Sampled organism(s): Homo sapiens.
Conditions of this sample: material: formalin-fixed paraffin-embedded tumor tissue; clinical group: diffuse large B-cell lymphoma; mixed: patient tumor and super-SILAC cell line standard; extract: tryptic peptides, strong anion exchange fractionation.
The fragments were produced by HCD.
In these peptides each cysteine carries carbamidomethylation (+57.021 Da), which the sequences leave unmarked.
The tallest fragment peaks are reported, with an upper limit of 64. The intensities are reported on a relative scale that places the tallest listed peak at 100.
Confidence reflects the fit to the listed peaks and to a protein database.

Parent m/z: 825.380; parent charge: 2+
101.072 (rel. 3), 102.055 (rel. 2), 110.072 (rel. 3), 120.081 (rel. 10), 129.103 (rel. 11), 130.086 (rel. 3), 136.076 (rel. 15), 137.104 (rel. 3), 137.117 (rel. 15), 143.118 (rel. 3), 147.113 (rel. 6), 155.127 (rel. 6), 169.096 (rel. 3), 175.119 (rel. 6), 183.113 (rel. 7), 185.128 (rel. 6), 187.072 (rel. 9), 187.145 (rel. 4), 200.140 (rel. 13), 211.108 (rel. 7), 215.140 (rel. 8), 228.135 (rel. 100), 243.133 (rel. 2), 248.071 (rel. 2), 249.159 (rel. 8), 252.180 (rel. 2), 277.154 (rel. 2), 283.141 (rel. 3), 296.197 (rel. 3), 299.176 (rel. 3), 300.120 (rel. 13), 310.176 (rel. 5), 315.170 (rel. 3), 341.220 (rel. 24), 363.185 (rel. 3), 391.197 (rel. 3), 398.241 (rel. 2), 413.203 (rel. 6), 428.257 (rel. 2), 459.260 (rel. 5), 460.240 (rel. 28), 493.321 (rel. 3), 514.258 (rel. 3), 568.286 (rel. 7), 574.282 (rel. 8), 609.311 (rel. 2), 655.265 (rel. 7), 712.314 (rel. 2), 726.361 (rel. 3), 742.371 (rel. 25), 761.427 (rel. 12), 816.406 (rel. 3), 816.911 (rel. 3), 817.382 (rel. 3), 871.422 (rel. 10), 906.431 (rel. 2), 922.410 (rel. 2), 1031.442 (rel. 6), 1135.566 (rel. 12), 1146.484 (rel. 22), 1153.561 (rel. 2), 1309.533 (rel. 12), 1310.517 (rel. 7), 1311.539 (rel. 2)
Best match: INIYN(deam)CEPANPSEK, 0.99
PTMs: deamidation on N5
Chemical formula: C70H108N18O26S
Theoretical neutral mass: 1648.7403 Da
Intensity explained: 62%
Bond coverage: 10 of 13
Protein match: B-lymphocyte antigen CD20 (MS4A1, P11836)
Position in protein: 162-175
Taxon: Homo sapiens
Measured neutral mass: 1648.745 Da
Order taken from the database: I1-N2, P8-A9, S12-E13
Peaks accounted for: 102.055 = Imm-E, 129.103 = y_1-H2O, 130.086 = y_1-NH3, 136.076 = Imm-Y, 147.113 = y_1, 169.096 = int. PA, 200.140 = a_2, 211.108 = b_2-NH3, 228.135 = b_2, 249.159 = int. IY-CO, 277.154 = int. IY, 283.141 = int. PAN, 341.220 = b_3, 363.185 = y_3, 391.197 = int. NIY, 460.240 = y_4, 574.282 = y_5, 655.265 = y_11²⁺, 742.371 = y_7, 871.422 = y_8, 1031.442 = y_9, 1146.484 = y_10, 1309.533 = y_11